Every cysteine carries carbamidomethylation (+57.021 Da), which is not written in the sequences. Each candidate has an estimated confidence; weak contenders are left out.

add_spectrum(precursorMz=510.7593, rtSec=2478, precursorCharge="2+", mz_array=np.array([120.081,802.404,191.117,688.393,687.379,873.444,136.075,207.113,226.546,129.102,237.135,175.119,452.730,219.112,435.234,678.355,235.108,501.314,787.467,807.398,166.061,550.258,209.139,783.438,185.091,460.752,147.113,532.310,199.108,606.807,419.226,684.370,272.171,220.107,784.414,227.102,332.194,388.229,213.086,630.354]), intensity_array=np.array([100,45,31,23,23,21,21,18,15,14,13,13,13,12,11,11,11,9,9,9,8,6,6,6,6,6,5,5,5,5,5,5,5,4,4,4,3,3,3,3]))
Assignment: FADGEINVR (0.99)
Theoretical neutral mass: 1019.5036 Da
Bonds covered: 7 of 8
Protein match: Ribose-phosphate pyrophosphokinase (prs, A0ABX5QQ29)
Residues: 39-47
Organism: Fervidobacterium changbaicum
Measured neutral mass: 1019.504 Da
Residues whose order the peaks leave open: N7-V8
Identified fragments:
mz,ion
120.081,F immonium
175.119,y1+
191.117,a2+
219.112,b2+
388.229,y3+
501.314,y4+
630.354,y5+
687.379,y6+
802.404,y7+
873.444,y8+

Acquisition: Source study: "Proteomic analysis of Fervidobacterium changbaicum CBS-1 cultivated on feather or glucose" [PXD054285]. Species: Fervidobacterium changbaicum. The sample: strain: CBS-1; genome: CP026721. Protein cleavage by trypsin. Instrument | Orbitrap Exploris 480.